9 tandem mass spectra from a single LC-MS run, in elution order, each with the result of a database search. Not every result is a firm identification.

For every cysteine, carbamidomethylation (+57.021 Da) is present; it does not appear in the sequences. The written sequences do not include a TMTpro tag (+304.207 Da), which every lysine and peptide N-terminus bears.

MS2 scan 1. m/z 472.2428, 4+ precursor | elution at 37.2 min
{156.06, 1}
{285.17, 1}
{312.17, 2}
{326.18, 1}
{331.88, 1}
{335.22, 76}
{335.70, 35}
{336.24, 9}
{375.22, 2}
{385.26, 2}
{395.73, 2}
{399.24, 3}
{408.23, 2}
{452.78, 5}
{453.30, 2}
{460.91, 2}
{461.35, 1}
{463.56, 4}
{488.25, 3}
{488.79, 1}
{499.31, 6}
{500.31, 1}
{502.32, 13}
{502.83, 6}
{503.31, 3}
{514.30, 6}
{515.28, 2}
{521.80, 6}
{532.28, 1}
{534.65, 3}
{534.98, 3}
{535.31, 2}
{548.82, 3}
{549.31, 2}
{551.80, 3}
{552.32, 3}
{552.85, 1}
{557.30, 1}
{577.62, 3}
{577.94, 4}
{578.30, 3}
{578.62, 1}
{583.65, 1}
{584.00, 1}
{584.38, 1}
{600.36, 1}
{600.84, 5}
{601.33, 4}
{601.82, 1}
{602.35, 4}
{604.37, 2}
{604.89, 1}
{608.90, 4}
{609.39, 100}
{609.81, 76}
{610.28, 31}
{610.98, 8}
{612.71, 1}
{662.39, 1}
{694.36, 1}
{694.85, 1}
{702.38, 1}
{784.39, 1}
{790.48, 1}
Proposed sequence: GHYQNVVDVREEH
How sure: 99%
Chemical formula: C75[13C]7H125N23[15N]2O26 | Mass error: +0.9 ppm | Observed mass: 1884.942 Da
Explained peaks:
609.39	b8^2
335.22	y5^2
502.32	b6^2
499.31	b2
452.78	b5^2
551.80	b7^2
548.82	y9^2
500.31	b2 13C

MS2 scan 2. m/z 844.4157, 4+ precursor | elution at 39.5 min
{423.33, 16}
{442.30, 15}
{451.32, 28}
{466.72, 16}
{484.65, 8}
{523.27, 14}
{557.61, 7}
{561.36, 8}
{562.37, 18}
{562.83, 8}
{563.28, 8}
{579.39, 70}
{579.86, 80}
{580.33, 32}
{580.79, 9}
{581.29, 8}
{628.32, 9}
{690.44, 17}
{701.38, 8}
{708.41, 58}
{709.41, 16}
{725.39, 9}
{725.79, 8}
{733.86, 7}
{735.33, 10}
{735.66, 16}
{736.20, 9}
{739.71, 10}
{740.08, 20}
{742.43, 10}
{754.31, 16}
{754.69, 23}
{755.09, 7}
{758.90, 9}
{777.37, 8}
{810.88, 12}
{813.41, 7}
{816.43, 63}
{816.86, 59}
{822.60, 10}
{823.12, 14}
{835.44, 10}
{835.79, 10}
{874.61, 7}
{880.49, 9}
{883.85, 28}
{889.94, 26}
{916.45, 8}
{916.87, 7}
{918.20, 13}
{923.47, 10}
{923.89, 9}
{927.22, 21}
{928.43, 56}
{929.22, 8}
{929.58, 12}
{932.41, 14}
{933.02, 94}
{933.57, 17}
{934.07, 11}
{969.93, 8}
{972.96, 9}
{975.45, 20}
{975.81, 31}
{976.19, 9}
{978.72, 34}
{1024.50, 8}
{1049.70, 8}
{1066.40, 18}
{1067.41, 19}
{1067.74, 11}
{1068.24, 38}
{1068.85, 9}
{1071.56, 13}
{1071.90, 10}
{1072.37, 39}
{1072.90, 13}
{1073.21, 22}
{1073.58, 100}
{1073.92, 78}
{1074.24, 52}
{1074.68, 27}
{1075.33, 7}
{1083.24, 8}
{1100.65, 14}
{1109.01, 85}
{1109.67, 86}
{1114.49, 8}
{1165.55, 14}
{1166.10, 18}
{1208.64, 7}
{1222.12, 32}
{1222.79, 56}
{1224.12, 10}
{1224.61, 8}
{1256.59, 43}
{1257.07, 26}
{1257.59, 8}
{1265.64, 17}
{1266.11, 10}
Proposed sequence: HGENAN(+0.98)GESGQSTNREQDLLSHEQK
How sure: 85%
Other possibilities: something unlisted, 15%
Chemical formula: C125[13C]14H222N40[15N]4O53 | Mass error: -1.3 ppm | Observed mass: 3373.634 Da
Explained peaks:
933.02	b23^3
1109.01	b18^2
579.86	y7^2
579.39	y2
816.43	y19^3
708.41	y3
928.43	b6
978.72	y24^3 or b16-H2O^2
1222.12	b20^2
975.81	b24^3
451.32	y1
562.37	y2-NH3
690.44	y3-H2O
1265.64	b21^2
709.41	y3 13C
442.30	b1
1165.55	b19^2
1224.12	y19^2
742.43	b4
628.32	b3
725.39	b4-NH3 or y16^3
561.36	y2-H2O
1114.49	b8
916.45	y22^3
813.41	b5

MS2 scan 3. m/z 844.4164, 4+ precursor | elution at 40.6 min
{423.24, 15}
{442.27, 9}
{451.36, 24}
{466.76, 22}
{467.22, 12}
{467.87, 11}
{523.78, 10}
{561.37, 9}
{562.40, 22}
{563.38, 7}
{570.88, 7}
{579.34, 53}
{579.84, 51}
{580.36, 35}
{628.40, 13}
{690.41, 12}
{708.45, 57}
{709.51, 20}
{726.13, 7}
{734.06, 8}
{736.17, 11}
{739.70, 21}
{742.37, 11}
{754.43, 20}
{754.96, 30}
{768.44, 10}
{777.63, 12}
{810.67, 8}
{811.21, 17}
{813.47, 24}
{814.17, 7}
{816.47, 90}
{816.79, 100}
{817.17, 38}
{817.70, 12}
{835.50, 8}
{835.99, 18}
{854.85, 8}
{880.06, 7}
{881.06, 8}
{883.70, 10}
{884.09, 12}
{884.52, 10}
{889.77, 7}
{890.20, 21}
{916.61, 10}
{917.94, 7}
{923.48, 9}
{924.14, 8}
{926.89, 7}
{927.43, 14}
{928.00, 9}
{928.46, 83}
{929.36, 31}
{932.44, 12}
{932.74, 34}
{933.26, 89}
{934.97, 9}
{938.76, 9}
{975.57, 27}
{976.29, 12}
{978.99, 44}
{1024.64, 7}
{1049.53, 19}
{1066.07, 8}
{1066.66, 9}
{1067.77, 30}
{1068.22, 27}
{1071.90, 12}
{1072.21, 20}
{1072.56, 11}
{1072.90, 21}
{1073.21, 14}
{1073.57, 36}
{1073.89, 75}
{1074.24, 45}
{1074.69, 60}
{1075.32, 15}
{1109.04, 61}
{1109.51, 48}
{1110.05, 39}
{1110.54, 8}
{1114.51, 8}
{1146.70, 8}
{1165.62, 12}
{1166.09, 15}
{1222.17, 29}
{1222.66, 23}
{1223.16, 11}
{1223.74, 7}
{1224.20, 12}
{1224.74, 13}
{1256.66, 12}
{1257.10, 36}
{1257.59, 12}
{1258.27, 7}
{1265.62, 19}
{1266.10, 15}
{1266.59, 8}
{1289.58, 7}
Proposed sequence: HGENAN(+0.98)GESGQSTNREQDLLSHEQK
How sure: 75%
Other possibilities: HGENANGESGQSTN(+0.98)REQDLLSHEQK, 10%; something unlisted, 15%
The peaks do not settle the modification site.
Observed mass: 3373.636 Da
Explained peaks, taking the likeliest candidate:
816.79	y19^3
928.46	b6
1109.04	b18^2
708.45	y3
579.34	y2
929.36	b6 13C
1222.17	b20^2
451.36	y1
813.47	b5
562.40	y2-NH3
709.51	y3 13C
1265.62	b21^2
628.40	b3
1165.62	b19^2
690.41	y3-H2O
932.44	y5
1256.66	b21-H2O^2 or y8-NH3
1224.20	y19^2
742.37	b4
561.37	y2-H2O
442.27	b1
1114.51	b8
854.85	y20^3
563.38	y2-NH3 13C

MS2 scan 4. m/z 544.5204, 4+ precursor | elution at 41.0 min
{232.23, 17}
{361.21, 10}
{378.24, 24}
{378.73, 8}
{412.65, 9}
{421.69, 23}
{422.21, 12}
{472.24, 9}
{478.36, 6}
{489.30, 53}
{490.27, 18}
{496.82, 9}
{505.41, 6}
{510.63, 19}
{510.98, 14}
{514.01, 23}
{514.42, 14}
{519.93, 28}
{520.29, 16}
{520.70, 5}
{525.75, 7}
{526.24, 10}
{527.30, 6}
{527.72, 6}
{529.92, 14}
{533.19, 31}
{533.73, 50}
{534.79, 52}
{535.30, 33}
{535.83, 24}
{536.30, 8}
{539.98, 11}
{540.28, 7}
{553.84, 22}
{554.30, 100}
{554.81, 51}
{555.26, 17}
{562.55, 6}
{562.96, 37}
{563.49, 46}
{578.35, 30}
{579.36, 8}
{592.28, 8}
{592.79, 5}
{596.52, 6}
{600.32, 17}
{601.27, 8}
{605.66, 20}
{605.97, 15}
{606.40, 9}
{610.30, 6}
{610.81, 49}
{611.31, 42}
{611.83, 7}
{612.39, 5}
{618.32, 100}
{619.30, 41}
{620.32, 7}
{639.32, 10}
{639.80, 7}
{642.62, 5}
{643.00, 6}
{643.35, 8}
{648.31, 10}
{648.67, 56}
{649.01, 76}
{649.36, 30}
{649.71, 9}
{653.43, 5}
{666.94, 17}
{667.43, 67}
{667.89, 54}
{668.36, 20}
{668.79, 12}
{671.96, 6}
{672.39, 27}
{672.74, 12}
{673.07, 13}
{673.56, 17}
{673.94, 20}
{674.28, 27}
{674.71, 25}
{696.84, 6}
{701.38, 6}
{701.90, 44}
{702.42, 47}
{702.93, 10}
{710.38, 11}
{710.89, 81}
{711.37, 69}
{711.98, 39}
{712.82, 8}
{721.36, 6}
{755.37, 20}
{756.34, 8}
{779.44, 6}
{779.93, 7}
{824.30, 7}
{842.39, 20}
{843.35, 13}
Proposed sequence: SADREQ(+0.98)DLLSHEQEGR
How sure: 95%
Chemical formula: C82[13C]7H144N26[15N]2O35 | Mass error: +0.0 ppm | Observed mass: 2174.052 Da
Explained peaks:
618.32	y5
554.30	b7^2
710.89	b10^2
649.01	b14^3
667.43	b9^2
489.30	y4
534.79	y9^2
610.81	b8^2
619.30	y5 13C
578.35	b3
842.39	y7
755.37	y6
490.27	y4 13C
232.23	y2
843.35	y7 13C
361.21	y3
496.82	b6^2
756.34	y6 13C
592.28	y10^2
579.36	b3 13C
824.30	y7-H2O
721.36	y12^2
478.36	y8^2
779.44	b11^2

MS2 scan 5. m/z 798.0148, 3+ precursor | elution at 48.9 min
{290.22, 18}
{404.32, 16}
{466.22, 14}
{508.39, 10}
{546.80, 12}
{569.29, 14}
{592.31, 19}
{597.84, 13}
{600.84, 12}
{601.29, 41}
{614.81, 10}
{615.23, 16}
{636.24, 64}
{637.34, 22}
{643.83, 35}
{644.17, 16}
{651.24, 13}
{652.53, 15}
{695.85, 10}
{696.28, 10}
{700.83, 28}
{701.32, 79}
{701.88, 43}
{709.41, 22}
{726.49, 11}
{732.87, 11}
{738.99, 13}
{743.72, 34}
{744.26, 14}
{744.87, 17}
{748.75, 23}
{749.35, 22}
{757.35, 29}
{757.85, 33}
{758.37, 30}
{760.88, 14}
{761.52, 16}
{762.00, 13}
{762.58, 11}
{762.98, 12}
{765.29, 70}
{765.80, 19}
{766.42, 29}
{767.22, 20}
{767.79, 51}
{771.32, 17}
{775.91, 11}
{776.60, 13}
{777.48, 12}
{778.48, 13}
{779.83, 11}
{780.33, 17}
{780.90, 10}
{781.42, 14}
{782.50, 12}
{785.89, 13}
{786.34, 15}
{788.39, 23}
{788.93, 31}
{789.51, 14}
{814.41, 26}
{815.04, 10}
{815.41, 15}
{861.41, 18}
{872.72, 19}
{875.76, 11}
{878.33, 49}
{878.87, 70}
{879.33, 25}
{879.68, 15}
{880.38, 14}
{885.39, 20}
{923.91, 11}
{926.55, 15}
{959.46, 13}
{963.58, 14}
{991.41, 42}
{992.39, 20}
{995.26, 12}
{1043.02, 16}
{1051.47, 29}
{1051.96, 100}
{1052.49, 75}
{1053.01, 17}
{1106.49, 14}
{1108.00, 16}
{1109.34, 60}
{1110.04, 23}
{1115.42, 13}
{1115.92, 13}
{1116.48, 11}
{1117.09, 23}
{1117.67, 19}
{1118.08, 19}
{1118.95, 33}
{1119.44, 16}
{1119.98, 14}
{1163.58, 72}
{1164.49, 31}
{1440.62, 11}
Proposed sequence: unknown
Observed mass: 2391.023 Da

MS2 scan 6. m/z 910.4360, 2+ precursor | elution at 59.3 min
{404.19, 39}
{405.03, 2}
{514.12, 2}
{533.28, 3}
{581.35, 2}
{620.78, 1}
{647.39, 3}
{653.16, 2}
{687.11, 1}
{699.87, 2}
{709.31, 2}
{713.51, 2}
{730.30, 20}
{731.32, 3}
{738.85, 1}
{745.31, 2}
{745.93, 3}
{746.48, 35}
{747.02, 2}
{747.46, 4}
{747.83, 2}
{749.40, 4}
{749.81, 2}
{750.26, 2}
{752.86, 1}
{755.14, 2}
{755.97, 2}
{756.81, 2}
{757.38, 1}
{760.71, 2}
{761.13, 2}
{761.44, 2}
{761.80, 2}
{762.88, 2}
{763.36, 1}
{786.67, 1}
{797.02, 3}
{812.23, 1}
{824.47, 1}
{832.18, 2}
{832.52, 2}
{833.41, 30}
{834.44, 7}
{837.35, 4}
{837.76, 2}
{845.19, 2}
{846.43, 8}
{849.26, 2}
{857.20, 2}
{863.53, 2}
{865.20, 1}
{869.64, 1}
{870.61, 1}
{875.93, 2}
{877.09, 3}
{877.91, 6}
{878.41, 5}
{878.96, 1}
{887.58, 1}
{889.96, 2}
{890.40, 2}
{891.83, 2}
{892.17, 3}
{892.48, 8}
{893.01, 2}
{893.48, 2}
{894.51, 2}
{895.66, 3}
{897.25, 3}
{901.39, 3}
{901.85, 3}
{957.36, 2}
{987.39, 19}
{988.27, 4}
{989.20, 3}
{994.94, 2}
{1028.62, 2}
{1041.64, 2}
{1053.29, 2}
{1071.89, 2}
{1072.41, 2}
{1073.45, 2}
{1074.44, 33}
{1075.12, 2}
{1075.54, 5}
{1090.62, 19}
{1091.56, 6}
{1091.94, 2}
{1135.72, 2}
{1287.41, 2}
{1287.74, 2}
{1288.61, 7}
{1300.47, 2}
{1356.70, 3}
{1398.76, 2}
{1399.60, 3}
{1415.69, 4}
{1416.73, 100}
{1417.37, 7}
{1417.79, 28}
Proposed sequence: EVNVSPCPTQPCQ
How sure: 99%
Chemical formula: C69[13C]7H123N19[15N]2O26S2 | Mass error: +0.5 ppm | Observed mass: 1818.857 Da
Explained peaks:
1416.73	b10
404.19	y3
746.48	b4
1074.44	y9
833.41	b5
730.30	y6
987.39	y8
1090.62	b7
834.44	b5 13C
1288.61	b9
1091.56	b7 13C
988.27	y8 13C
533.28	b2
647.39	b3
731.32	y6 13C
1399.60	b10-NH3
1073.45	b7-NH3
1398.76	b10-H2O
514.12	y4-H2O
405.03	y3 13C

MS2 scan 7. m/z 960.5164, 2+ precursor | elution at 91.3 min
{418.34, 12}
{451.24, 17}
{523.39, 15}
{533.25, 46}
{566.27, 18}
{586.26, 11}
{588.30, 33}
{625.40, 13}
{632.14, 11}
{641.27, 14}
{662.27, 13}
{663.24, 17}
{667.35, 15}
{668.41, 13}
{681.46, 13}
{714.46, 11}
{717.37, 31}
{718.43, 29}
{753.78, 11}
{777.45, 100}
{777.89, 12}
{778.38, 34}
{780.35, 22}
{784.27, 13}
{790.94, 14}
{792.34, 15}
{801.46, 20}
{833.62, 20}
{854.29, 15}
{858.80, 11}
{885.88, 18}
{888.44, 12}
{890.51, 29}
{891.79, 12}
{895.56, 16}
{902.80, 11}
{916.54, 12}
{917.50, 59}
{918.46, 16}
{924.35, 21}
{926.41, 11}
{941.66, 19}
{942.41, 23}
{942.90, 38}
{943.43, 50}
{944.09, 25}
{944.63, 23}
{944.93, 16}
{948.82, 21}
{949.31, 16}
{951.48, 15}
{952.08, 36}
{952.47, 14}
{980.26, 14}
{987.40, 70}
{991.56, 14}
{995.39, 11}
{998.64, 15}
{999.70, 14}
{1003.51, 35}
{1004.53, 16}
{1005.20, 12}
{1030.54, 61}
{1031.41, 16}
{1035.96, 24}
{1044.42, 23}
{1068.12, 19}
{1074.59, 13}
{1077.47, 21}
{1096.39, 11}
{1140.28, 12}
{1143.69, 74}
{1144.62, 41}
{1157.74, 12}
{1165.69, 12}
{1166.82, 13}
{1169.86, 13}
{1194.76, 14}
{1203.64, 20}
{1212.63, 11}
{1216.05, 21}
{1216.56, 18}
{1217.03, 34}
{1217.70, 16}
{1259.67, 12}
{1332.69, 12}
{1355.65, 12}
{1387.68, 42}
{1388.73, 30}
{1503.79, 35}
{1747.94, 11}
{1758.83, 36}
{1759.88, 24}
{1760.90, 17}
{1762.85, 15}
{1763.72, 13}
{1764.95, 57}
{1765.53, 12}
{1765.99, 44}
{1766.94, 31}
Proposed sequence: LDEDIIAEENIVSR
How sure: 99%
Chemical formula: C76[13C]7H139N19[15N]2O30 | Mass error: +0.5 ppm | Observed mass: 1919.018 Da
Explained peaks:
777.45	b4
1143.69	y10
1030.54	y9
917.50	y8
533.25	b2
1387.68	y12
1144.62	y10 13C
1003.51	b6
588.30	y5
717.37	y6
1388.73	y12 13C
890.51	b5
1203.64	b8
918.46	y8 13C
1031.41	y9 13C
1004.53	b6 13C
951.48	parent-H2O^2
1074.59	b7
662.27	b3
418.34	b1
1332.69	b9

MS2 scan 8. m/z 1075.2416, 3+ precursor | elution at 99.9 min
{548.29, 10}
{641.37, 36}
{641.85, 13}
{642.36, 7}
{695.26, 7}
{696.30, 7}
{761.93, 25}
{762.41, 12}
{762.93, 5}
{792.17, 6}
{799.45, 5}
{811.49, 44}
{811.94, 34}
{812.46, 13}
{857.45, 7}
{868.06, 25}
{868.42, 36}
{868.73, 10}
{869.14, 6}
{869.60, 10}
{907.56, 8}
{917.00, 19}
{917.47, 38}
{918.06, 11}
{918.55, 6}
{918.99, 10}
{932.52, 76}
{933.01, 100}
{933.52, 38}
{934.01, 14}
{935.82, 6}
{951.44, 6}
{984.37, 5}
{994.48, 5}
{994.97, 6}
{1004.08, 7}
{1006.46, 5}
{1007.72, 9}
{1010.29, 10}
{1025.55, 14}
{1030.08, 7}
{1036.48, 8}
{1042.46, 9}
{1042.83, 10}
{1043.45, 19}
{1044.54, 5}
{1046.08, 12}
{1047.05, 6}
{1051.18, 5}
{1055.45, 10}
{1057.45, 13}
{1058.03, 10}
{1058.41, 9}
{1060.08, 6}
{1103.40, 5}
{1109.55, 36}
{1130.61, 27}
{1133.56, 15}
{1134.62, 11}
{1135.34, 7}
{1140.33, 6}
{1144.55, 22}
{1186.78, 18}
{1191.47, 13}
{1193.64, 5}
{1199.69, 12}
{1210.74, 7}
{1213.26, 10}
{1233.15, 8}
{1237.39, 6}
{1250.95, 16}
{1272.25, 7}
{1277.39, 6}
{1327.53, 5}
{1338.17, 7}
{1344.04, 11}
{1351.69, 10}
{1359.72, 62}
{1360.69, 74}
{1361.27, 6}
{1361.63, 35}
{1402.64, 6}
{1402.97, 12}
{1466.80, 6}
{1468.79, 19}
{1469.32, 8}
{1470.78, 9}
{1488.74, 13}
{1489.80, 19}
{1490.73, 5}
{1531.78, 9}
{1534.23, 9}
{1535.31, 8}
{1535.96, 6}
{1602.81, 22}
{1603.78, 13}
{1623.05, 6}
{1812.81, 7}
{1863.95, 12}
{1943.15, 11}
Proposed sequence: DEKNADLQVLEPEPELVYEDLR with an M+1 precursor
How sure: 55%
Other possibilities: DEKNADLQ(+0.98)VLEPEPELVYEDLR, 15%; something unlisted, 30%
The 1 Da shift has two readings: isotope or deamidation.
Observed mass: 3222.703 Da (M+1 peak)
Explained peaks, taking the likeliest candidate:
933.01	b11^2
1359.72	y11
811.49	b9^2
868.42	b10^2
641.37	b6^2
761.93	b8^2
1133.56	y9
1488.74	y12
1863.95	b11
1943.15	b12-H2O
1134.62	y9 13C
548.29	b4^2
907.56	y7
1036.48	y8
695.26	y5

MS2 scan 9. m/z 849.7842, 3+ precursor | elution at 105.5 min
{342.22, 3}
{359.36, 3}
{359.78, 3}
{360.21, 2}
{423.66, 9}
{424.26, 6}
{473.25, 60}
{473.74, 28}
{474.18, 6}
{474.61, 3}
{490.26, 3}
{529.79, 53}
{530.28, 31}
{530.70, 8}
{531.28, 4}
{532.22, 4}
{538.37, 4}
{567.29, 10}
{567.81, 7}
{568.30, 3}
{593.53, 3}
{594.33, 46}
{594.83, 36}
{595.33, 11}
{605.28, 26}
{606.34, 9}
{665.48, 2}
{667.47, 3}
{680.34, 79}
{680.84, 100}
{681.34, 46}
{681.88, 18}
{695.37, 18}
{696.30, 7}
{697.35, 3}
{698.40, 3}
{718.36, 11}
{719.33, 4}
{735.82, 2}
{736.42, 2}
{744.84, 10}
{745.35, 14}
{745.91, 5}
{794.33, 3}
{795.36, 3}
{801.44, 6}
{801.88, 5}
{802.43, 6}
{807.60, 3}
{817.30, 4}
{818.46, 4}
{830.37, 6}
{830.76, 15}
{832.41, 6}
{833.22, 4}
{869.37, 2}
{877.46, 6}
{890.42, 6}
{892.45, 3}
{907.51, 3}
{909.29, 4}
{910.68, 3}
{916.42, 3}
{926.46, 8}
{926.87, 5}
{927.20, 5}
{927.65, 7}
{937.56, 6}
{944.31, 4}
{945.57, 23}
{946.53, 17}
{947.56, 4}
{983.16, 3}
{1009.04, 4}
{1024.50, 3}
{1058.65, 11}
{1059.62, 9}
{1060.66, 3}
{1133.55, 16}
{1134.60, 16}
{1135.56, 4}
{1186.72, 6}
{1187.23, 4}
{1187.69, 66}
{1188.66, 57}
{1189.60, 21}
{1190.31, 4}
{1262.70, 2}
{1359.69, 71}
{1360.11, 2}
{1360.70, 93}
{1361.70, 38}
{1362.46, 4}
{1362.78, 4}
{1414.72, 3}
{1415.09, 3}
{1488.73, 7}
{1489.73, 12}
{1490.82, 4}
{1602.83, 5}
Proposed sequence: NADLQVLEPEPELVYEDLR with an M+1 precursor
How sure: 95%
Chemical formula: C107[13C]7H181N25[15N]2O38 | Observed mass: 2546.331 Da (M+1 peak)
Explained peaks:
680.84	y11^2
1359.69	y11
1187.69	b8
473.25	b2-NH3 or b6^2
1188.66	b8 13C
529.79	b7^2
594.33	b8^2
605.28	b3
945.57	b6
695.37	y5
946.53	b6 13C
1133.55	y9
745.35	y12^2
718.36	b4
1058.65	b7
567.29	y9^2
423.66	b5^2
606.34	b3 13C
1059.62	b7 13C
696.30	y5 13C
1488.73	y12
801.44	y13^2
1186.72	b18^2
719.33	b4 13C
532.22	y4
907.51	y7
794.33	y6
490.26	b2
1262.70	y10

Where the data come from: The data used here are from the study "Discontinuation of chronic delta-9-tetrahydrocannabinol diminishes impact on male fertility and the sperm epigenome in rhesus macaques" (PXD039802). The sample was obtained from Macaca mulatta. Recorded for this sample: run type: fraction series; material: seminal fluid; mixed conditions: pre-THC, moderate THC, heavy THC and post-discontinuation samples plus pooled reference. Enzymatic digestion was performed using trypsin. Tandem mass spectra were obtained on Orbitrap Fusion. Fragment masses are of low resolution, good to about 0.5 m/z.